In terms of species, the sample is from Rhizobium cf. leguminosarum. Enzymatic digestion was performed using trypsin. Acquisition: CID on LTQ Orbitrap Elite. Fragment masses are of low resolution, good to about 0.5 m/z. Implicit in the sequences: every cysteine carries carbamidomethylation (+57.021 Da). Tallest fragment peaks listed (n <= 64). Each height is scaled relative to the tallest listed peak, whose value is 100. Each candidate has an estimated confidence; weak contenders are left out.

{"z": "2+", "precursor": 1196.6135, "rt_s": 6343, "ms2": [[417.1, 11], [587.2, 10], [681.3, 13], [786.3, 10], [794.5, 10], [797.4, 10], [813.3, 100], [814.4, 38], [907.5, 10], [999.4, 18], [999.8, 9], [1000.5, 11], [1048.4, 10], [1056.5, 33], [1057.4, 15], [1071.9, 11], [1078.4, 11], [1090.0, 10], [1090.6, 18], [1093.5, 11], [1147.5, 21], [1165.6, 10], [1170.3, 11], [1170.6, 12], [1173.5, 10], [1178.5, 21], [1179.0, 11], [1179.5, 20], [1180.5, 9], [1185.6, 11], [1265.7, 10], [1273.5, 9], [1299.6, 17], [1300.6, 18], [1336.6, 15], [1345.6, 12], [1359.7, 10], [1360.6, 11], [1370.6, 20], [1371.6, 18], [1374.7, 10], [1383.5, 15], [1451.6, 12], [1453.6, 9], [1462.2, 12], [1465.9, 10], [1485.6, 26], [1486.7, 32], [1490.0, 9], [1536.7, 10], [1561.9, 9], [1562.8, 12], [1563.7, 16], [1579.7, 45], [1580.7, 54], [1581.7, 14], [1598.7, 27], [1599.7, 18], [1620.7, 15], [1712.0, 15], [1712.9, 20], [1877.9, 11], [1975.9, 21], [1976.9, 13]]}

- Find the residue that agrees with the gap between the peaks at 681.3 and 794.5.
  A residue mass of 113.1, that of leucine or isoleucine (L/I), matches the observed gap of 113.2.

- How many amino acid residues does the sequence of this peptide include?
  Peptide length = 23 residues.

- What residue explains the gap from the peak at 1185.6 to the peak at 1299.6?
  The interval measures 114.0 and matches asparagine (N), residue mass 114.0.

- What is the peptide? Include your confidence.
  AAAPDAAIILDANEGWPEAVLER (99%)

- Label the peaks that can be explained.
  - y3, 417.1
- y5, 587.2
- b8, 681.3
- b9, 794.5
- y7, 813.3
- y7 M+1, 814.4
- b10, 907.5
- y8, 999.4
- y9, 1056.5
- y9 M+1, 1057.4
- y20^2+, 1090.0
- b12, 1093.5
- y10, 1185.6
- y11, 1299.6
- b14, 1336.6
- y12, 1370.6
- y12 M+1, 1371.6
- y13, 1485.6
- b16, 1579.7
- y14-H2O, 1580.7
- y14, 1598.7
- y14 M+1, 1599.7
- y17-H2O, 1877.9
- b20, 1975.9
- b20 M+1, 1976.9

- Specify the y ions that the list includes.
  y3, y5, y7, y8, y9, y10, y11, y12, y13, y14 and y20.

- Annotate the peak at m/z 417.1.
  m/z 417.1 represents y3, namely the last 3 residues (LER), charge 1+.

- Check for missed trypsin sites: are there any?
  Count: 0.